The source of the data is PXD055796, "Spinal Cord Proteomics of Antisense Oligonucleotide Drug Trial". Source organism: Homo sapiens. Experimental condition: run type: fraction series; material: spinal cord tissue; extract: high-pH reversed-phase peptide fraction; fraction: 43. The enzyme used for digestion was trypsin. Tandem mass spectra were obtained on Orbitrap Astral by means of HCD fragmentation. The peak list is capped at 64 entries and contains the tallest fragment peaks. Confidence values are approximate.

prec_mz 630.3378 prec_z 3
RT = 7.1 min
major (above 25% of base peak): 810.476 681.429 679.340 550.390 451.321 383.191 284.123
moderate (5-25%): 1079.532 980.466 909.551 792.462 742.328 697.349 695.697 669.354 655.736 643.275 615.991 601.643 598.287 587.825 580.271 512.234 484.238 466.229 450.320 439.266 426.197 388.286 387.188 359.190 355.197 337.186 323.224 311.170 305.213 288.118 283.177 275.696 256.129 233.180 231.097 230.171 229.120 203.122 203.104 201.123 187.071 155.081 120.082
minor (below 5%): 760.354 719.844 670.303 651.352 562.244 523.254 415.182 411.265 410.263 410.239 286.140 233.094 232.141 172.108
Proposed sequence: TEGVGPGVPGEVEMVK[+304.2071], 99%
Modifications: a TMTpro tag on K16 | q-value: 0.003 | From protein: Mitogen-activated protein kinase 3 (MAPK3, P27361) | Residues: 17-32 | Species: Homo sapiens | Neutral mass: 1887.992 Da | Order not fixed by the main ion series: T1-E2, G5-G7, P9-E11
Assignments: 451.32 y1; 550.39 y2; 275.70 y2(2+); 681.43 y3; 810.48 y4; 909.55 y5; 231.10 b2; 288.12 b3; 387.19 b4; 598.29 b7; 697.35 b8; 980.47 b11; 1079.53 b12; 792.46 y4-18; 587.83 y8-18(2+); 426.20 b5-18; 523.25 b6-18; 580.27 b7-18; 679.34 b8-18; 203.10 a2; 359.19 a4; 669.35 a8; 155.08 internal GP; 187.07 internal EG; 201.12 internal EV-28; 229.12 internal EV; 284.12 internal PGE; 286.14 internal EGV; 311.17 internal GVGP; 383.19 internal VPGE; 415.18 internal GEVE; 512.23 internal PGEVE; 643.28 internal PGEVEM; 305.21 intact tag